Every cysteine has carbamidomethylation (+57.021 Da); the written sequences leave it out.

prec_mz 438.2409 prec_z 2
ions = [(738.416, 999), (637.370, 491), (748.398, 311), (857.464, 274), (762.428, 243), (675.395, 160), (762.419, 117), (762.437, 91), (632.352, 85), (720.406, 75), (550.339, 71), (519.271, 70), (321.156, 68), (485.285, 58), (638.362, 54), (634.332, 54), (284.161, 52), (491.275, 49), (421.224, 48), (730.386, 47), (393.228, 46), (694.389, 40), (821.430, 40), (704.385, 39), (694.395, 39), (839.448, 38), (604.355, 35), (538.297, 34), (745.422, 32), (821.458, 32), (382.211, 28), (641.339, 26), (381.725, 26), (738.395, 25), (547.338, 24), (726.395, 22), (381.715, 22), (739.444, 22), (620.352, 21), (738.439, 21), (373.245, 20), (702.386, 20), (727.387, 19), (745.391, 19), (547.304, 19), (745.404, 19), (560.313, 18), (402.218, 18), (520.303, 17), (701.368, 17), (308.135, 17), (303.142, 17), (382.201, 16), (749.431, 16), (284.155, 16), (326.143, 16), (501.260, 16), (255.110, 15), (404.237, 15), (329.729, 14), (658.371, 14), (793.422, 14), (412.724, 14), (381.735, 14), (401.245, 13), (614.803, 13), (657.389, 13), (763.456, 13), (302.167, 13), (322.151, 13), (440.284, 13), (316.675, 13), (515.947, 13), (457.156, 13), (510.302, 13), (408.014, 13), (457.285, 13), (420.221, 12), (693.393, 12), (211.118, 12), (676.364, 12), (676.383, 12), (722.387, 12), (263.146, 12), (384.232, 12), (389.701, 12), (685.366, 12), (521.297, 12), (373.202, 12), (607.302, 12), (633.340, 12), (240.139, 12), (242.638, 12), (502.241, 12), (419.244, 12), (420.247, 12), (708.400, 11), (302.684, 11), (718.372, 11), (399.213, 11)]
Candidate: HTSLVYR, 98%
Formula: C39H62N12O11; Error: +1.3 ppm; Bonds covered: 5 of 6; Observed mass: 874.467 Da; Order not fixed by the main ion series: L4-V5
Explained peaks: 211.12 (a2), 308.14 (b3-H2O), 321.16 (y2-NH3), 326.14 (b3), 419.24 (y3-H2O), 420.22 (y3-NH3), 421.22 (b4-H2O), 510.30 (a5), 538.30 (b5), 550.34 (y4), 620.35 (y5-NH3), 637.37 (y5), 701.37 (b6), 720.41 (y6-H2O), 738.42 (y6)

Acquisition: Species sampled: Chryseobacterium nematophagum. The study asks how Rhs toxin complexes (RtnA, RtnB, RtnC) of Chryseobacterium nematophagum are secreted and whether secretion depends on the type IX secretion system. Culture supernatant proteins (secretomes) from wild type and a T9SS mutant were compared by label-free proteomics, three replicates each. Sample details: material: culture supernatant (secreted proteins); time: overnight culture; extract: TCA precipitation. The peptides come from proteins digested with trypsin. MS instrument: timsTOF HT.